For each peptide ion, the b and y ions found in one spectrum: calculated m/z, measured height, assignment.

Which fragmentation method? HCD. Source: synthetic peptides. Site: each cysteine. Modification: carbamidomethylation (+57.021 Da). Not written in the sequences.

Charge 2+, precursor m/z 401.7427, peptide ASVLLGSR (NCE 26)
159.076[12] b2|175.119[5] y1|258.145[14] b3
262.151[3] y2|273.174[4] y5++|319.172[53] y3
322.708[2] y6++|371.229[10] b4|432.257[89] y4
484.313[1] b5|545.341[100] y5|644.409[33] y6
731.441[9] y7

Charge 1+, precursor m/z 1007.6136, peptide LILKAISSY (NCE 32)
227.175[57] b2|269.113[3] y2|340.259[27] b3
356.145[3] y3|468.354[23] b4|539.392[100] b5
652.476[44] b6|668.361[22] y6|739.508[14] b7
781.445[10] y7|826.540[9] b8

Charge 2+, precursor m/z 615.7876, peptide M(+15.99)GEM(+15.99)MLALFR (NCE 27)
175.119[25] y1|205.064[37] b2|322.187[49] y2
334.107[43] b3|435.271[51] y3|449.238[10] y7++
481.142[16] b4|506.309[100] y4|513.759[5] y8++
542.270[5] y9++|612.183[12] b5|619.393[67] y5
725.267[10] b6|750.433[56] y6|796.304[9] b7
897.469[52] y7|909.388[6] b8|1026.511[14] y8
1056.456[2] b9|1083.533[17] y9

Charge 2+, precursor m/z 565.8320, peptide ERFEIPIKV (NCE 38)
246.181[36] y2|281.635[1] b4++|286.151[5] b2
338.177[2] b5++|359.265[1] y3|386.703[4] b6++
433.219[4] b3|456.318[4] y4|562.262[85] b4
675.346[100] b5|772.399[18] b6|885.483[38] b7
1013.578[2] b8

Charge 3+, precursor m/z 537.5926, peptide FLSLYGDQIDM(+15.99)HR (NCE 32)
175.119[26] y1|230.110[3] y3++|261.160[56] b2
287.624[2] y4++|312.178[19] y2|344.166[3] y5++
348.192[16] b3|408.195[10] y6++|459.213[26] y3
465.709[11] y7++|494.219[42] y8++|574.240[66] y4
575.751[100] y9++|624.339[6] b5|632.293[15] y10++
675.809[42] y11++|687.324[35] y5|732.351[5] y12++
815.383[20] y6|924.446[15] b8|930.410[12] y7
987.431[47] y8|1150.495[22] y9

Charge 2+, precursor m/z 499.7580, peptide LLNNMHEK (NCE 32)
147.113[19] y1|227.175[25] b2|276.155[5] y2
386.674[10] y6++|413.214[27] y3|443.216[18] y7++
544.255[12] y4|658.298[15] y5|723.361[3] b6
772.341[100] y6|852.403[4] b7|885.425[24] y7

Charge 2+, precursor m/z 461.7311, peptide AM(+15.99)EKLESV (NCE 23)
118.086[43] y1|205.118[90] y2|219.080[34] b2
334.161[3] y3|348.122[9] b3|359.676[9] b6++
403.192[33] b7++|426.213[34] y7++|447.245[2] y4
476.217[5] b4|575.340[16] y5|589.301[15] b5
704.383[100] y6|718.344[86] b6|805.376[67] b7
851.418[7] y7

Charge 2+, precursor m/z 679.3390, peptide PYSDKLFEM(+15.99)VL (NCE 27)
132.102[5] y1|231.170[23] y2|261.123[40] b2
348.155[8] b3|378.206[14] y3|463.182[12] b4
490.740[8] b8++|507.248[6] y4|549.281[3] y9++
564.258[100] b9++|591.277[20] b5|613.792[75] b10++
654.317[7] y5|704.361[19] b6|767.401[3] y6
851.430[19] b7|895.496[5] y7|980.472[24] b8
1010.523[10] y8|1097.555[72] y9|1127.508[32] b9
1226.576[4] b10|1260.618[24] y10